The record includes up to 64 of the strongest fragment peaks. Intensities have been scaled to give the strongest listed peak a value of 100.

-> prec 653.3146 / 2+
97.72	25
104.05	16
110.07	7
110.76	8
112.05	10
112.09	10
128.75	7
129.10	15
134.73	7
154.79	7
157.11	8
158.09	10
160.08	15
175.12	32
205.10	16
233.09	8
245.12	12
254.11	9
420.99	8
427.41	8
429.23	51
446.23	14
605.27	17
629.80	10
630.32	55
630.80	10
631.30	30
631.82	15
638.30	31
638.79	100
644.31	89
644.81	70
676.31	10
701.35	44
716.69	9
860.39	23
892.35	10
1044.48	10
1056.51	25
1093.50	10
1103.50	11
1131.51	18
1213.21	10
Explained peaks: y1 at 175.12, y4 at 446.23, y6 at 630.32, y7 at 701.35, y8(2+) at 429.23, b2 at 233.09, b5 at 605.27, b6 at 676.31, b8 at 860.39, b10 at 1044.48, b11 at 1131.51, y1-H2O at 157.11, y1-NH3 at 158.09, y2-NH3 at 245.12, y10-NH3 at 1056.51, a2 at 205.10, precursor-H2O(2+) at 644.31, precursor-NH3(2+) at 644.81, imm(M) at 104.05, imm(R-NH3) at 112.09
Proposed peptides:
1) MTSERAPSPSSR	near certain
Mods: none
Formula: C51H88N18O20S
Calculated mass: 1304.6143 Da
Precursor mass error: +0.3 ppm
Protein match: Serine/arginine repetitive matrix protein 2 (SRRM2, Q9UQ35)
Species: Homo sapiens
Stretches of unproven order: M1-T2, S3-E4, P7-S8, P9-S10

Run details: Species in the dataset: Homo sapiens and Mus musculus. The digest was prepared with trypsin. Recorded on Q Exactive.